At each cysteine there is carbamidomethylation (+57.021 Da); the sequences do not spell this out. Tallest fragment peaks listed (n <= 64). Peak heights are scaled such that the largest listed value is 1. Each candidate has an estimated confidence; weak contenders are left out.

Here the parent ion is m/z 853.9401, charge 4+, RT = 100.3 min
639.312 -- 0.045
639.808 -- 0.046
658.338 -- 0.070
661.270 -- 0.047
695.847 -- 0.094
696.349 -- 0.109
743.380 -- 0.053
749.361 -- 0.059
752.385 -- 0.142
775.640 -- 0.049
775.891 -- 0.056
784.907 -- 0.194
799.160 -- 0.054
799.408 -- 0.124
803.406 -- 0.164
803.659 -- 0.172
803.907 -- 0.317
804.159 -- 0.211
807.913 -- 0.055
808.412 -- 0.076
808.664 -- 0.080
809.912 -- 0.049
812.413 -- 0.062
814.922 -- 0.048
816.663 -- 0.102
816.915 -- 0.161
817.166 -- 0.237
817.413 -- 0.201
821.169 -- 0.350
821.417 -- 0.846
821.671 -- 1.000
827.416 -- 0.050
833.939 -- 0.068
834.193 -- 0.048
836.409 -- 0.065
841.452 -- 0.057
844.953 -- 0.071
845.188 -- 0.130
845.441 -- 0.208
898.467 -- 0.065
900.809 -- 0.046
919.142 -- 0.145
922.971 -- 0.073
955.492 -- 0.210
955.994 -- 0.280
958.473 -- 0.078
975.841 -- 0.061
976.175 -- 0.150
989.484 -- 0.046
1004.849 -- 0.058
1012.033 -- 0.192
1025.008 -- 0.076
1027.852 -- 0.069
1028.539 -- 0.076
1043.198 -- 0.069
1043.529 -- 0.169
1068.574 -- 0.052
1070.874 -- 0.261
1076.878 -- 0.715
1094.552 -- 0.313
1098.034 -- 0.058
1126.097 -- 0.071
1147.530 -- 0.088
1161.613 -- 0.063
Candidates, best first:
  AITDSGIGM[Oxidation]TKADLINNLGTIARSGTKAFM[Oxidation]EAL | confident
Modified residues: oxidation on M9 and oxidation on M30
Calculated monoisotopic mass: 3411.7378 Da
Precursor mass error: -1.9 ppm
Explained intensity: 40%
Bonds covered: 16 of 32
Observed mass: 3411.731 Da
Order not fixed by the main ion series: A1-I2, G6-I7, G8-K11, G19-M30
Fragment ions:
784.91 → y15 2+
841.45 → y16 2+
898.47 → y17 2+
955.49 → y18 2+
1012.03 → y19 2+
1068.57 → y20 2+
1126.10 → y21 2+
1161.61 → y22 2+
919.14 → y26 3+
975.84 → y28 3+
1004.85 → y29 3+
1043.20 → y30 3+
1076.88 → y31 3+
807.91 → y31 4+
658.34 → b7
695.85 → b14 2+
752.39 → b15 2+
922.97 → b18 2+
1027.85 → b30 3+
1070.87 → b31 3+
1094.55 → b32 3+
743.38 → b15-H2O 2+
696.35 → b14 2+ 13C
955.99 → y18 2+ 13C
976.18 → y28 3+ 13C
1043.53 → y30 3+ 13C

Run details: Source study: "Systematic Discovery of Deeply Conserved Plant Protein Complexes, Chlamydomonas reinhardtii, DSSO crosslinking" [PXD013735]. The sample was sourced from Chlamydomonas reinhardtii. Experimental condition: run type: fraction series; strain: UTEX 90; material: whole-cell native extract; treatment: DSSO crosslinking (0.5 mM, 1 hour); extract: size exclusion chromatography fraction of native extract; fraction: SEC fraction 19. Digestion: chymotrypsin. The peptide ions were fragmented by CID; the mass spectrometer was Orbitrap Fusion Lumos.